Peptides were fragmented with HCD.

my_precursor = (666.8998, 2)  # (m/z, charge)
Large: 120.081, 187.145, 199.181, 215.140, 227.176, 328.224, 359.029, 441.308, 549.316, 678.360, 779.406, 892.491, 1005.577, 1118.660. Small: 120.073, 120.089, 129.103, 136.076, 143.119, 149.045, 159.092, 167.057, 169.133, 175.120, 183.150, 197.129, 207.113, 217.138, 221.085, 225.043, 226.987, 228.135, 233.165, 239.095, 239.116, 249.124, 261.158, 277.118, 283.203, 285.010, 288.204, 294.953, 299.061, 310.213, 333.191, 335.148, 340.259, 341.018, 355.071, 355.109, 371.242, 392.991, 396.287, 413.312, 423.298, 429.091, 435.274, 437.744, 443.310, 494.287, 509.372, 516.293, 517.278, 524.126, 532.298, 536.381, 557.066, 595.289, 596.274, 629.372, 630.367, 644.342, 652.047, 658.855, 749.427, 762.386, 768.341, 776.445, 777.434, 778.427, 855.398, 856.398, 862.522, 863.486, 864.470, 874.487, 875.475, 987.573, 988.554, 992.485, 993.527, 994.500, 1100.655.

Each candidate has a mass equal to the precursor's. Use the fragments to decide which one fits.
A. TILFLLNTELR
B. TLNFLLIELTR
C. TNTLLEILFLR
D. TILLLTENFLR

Choose D, TILLLTENFLR. Matching b and y ions: 6 for A, 3 for B, 3 for C and 12 for D.

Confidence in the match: 99%
Fragment ions: {"y7": 892.491, "a2": 187.145, "b2": 215.140, "y6": 779.406, "y8": 1005.577, "y9": 1118.660, "b3": 328.224, "immonium F": 120.081, "int(IL-CO)": 199.181, "y5": 678.360, "int(IL)": 227.176, "y4": 549.316, "b4": 441.308, "y1": 175.120, "b3-H2O": 310.213, "y7-H2O": 874.487, "y2": 288.204, "b4-H2O": 423.298, "a4": 413.312, "int(ILL)": 340.259, "y9-H2O": 1100.655, "y8-NH3": 988.554, "y8-H2O": 987.573, "y7-H2O++": 437.744, "y6-NH3": 762.386, "b5-H2O": 536.381, "b2-H2O": 197.129, "y3": 435.274, "y8-H2O++": 494.287}